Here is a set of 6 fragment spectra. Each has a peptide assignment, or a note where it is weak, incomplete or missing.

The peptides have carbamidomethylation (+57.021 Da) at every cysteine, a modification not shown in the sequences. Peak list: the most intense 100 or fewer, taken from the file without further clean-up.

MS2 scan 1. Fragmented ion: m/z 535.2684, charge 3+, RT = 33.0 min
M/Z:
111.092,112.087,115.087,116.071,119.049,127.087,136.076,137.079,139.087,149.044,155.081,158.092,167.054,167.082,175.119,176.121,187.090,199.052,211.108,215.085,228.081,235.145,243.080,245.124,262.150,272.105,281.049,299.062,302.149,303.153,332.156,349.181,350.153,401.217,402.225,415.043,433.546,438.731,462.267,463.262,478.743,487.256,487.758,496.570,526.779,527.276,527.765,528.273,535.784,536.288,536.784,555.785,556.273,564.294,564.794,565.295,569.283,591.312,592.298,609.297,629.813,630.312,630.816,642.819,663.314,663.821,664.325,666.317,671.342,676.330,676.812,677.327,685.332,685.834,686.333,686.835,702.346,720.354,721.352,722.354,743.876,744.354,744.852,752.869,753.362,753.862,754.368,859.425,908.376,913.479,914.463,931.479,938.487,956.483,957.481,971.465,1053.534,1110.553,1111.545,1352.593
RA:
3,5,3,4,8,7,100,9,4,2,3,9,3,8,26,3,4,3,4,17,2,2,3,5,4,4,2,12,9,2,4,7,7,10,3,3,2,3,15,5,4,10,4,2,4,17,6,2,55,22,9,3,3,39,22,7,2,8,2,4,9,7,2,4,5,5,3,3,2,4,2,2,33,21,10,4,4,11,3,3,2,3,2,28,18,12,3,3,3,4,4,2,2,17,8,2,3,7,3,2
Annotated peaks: 175.119 is y1; 262.150 is y2; 349.181 is y3; 462.267 is y4; 591.312 is y5; 720.354 is y6; 438.731 is y7 2+; 487.256 is y8 2+; 564.294 is y10 2+; 629.813 is y11 2+; 671.342 is y12 2+; 752.869 is y13 2+; 158.092 is y1-NH3; 332.156 is y3-NH3; 702.346 is y6-H2O; 859.425 is y7-NH3; 956.483 is y8-NH3; 478.743 is y8-NH3 2+; 1053.534 is y9-NH3; 526.779 is y9-H2O 2+; 527.276 is y9-NH3 2+; 1110.553 is y10-NH3; 555.785 is y10-NH3 2+; 744.354 is y13-NH3 2+; 245.124 is b2-H2O; 663.314 is b12-NH3 2+; 235.145 is a2; 127.087 is internal GP-CO; 155.081 is internal GP; 187.090 is internal T(-18.01)M-CO; 215.085 is internal T(-18.01)M; 272.105 is internal T(-18.01)MG; 609.297 is internal PPREE; 112.087 is immonium R-NH3; 136.076 is immonium Y; 137.079 is immonium Y isotope; 176.121 is y1 isotope; 487.758 is y8 2+ isotope; 564.794 is y10 2+ isotope; 565.295 is y10 2+ 2nd isotope; 630.312 is y11 2+ isotope; 630.816 is y11 2+ 2nd isotope; 663.821 is b12-NH3 2+ isotope; 664.325 is b12-NH3 2+ 2nd isotope; 721.352 is y6 isotope; 744.852 is y13-NH3 2+ isotope; 957.481 is y8-NH3 isotope
Top hit: VYT(-18.01)MGPPREELSSR (good)
Formula: C69H110N20O22S
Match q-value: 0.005
Order not shown by the fragments: G5-P6

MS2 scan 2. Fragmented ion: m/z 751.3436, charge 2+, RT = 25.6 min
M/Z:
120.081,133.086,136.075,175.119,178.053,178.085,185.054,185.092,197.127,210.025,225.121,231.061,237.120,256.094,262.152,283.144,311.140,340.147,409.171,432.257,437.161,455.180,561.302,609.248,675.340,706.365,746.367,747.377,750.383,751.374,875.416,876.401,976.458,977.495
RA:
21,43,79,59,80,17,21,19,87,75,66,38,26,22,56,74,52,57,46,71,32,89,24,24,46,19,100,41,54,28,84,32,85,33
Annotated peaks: 175.119 is y1; 262.152 is y2; 432.257 is y4; 561.302 is y5; 675.340 is y6; 746.367 is y7; 875.416 is y8; 976.458 is y9; 225.121 is b2; 340.147 is b3; 455.180 is b4; 437.161 is b4-H2O; 609.248 is b6-H2O; 197.127 is a2; 231.061 is internal DD; 747.377 is y7 isotope
Top hit: (-18.01)-ELDDATEANEGLSR (fair)

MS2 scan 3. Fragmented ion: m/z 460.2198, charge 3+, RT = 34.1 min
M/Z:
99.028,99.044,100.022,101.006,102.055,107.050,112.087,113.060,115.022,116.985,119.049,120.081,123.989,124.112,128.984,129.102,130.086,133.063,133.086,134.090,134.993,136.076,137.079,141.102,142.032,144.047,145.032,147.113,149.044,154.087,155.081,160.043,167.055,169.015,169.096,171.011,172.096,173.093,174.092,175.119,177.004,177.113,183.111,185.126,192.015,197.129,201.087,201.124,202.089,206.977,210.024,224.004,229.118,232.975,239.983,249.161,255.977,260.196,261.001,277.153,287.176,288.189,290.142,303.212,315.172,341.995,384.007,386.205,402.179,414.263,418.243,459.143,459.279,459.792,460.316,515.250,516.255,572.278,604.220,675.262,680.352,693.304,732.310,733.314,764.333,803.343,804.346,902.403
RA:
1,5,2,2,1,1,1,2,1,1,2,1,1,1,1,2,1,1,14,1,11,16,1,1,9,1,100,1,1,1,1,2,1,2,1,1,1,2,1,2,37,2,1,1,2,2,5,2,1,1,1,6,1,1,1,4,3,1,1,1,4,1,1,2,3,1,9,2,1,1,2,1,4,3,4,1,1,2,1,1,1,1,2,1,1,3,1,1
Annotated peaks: 147.113 is y1; 303.212 is y2; 418.243 is y3; 515.250 is y4; 572.278 is y5; 732.310 is y6; 803.343 is y7; 402.179 is y7 2+; 902.403 is y8; 277.153 is b2; 129.102 is y1-H2O; 130.086 is y1-NH3; 249.161 is a2; 102.055 is immonium E; 112.087 is immonium R-NH3; 136.076 is immonium Y; 137.079 is immonium Y isotope; 516.255 is y4 isotope; 733.314 is y6 isotope; 804.346 is y7 isotope
Top hit: YLAEVACGD(-18.01)DRK (speculative)

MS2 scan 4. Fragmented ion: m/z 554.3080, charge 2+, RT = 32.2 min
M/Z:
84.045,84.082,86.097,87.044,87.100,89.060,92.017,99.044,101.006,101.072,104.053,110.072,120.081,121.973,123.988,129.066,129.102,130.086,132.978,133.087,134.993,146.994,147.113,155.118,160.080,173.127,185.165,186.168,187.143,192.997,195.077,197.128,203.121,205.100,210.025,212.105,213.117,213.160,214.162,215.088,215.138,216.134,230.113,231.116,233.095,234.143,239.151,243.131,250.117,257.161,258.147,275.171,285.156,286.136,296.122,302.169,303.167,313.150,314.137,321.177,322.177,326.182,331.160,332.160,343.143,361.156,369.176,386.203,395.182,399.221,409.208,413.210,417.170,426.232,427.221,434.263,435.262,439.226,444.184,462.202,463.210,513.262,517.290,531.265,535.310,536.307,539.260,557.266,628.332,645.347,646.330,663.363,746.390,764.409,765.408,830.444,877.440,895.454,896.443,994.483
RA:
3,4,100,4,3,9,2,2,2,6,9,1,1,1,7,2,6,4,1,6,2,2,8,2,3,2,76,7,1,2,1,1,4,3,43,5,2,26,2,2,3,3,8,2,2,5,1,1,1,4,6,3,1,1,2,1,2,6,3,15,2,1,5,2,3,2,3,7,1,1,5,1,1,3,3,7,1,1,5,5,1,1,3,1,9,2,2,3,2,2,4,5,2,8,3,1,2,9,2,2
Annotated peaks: 147.113 is y1; 234.143 is y2; 321.177 is y3; 434.263 is y4; 535.310 is y5; 663.363 is y6; 764.409 is y7; 895.454 is y8; 213.160 is b2; 129.102 is y1-H2O; 130.086 is y1-NH3; 216.134 is y2-H2O; 303.167 is y3-H2O; 517.290 is y5-H2O; 645.347 is y6-H2O; 646.330 is y6-NH3; 746.390 is y7-H2O; 877.440 is y8-H2O; 439.226 is y8-H2O 2+; 185.165 is a2; 187.143 is internal TL-CO; 197.128 is internal TL-H2O; 203.121 is internal VM-CO; 205.100 is internal MT-CO; 212.105 is internal TQ-H2O; 215.138 is internal TL; 230.113 is internal TQ; 231.116 is internal VM; 233.095 is internal MT; 302.169 is internal TLS; 313.150 is internal TQT-H2O; 331.160 is internal TQT; 343.143 is internal MTQ-H2O; 361.156 is internal MTQ; 462.202 is internal MTQT; 84.045 is immonium Q-NH3; 84.082 is immonium K-NH3; 86.097 is immonium L/I; 101.072 is immonium Q; 104.053 is immonium M; 87.100 is immonium L/I isotope; 186.168 is a2 isotope; 214.162 is b2 isotope; 322.177 is y3 isotope; 332.160 is internal TQT isotope; 765.408 is y7 isotope
Top hit: IVMTQTLSSK (fair)

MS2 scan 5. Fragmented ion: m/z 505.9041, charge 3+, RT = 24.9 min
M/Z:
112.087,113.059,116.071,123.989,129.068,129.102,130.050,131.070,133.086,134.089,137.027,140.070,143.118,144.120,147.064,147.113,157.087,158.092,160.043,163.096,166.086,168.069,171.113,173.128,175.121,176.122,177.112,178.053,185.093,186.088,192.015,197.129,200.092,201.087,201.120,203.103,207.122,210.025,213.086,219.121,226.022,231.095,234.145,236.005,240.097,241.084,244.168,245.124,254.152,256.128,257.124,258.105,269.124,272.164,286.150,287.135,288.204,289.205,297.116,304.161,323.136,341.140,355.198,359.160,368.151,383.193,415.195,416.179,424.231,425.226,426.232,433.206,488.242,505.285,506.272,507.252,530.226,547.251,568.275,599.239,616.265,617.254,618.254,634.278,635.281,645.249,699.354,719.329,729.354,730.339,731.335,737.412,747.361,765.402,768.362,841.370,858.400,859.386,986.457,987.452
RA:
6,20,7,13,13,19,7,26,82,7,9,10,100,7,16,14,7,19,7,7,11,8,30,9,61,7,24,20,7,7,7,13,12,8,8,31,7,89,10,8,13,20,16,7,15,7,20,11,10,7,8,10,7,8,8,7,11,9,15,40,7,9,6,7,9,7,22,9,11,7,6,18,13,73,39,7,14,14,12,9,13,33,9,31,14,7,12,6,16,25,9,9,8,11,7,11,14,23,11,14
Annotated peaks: no ion series assigned
Top hit: no peptide assigned

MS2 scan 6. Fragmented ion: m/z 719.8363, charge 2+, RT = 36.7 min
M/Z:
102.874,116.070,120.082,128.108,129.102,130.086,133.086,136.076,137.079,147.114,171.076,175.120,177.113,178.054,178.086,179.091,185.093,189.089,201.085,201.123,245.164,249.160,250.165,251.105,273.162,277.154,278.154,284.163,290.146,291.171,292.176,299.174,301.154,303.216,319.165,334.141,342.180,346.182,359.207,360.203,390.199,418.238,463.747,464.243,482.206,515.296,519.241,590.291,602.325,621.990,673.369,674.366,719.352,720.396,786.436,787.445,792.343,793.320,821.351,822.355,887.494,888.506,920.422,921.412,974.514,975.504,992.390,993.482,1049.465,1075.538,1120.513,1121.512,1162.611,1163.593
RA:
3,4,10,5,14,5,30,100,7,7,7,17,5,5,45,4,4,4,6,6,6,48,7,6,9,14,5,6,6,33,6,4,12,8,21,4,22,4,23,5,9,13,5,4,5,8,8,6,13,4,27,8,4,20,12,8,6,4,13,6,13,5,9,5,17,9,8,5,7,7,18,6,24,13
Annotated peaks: 147.114 is y1; 303.216 is y2; 418.238 is y3; 590.291 is y5; 821.351 is y7; 920.422 is y8; 1049.465 is y9; 1120.513 is y10; 319.165 is b2; 390.199 is b3; 519.241 is b4; 129.102 is y1-H2O; 130.086 is y1-NH3; 301.154 is b2-H2O; 178.086 is a1; 291.171 is a2; 201.085 is internal AE; 136.076 is immonium Y; 137.079 is immonium Y isotope; 179.091 is a1 isotope; 292.176 is a2 isotope; 822.355 is y7 isotope; 1121.512 is y10 isotope
Top hit: (+42.01)-YLAEVACGDDRK (fair)

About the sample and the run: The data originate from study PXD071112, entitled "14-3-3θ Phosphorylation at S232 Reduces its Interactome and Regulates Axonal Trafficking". Sample organism: Mus musculus. Cleaved with trypsin. Instrument used: LTQ Orbitrap Velos. Fragmentation used: HCD.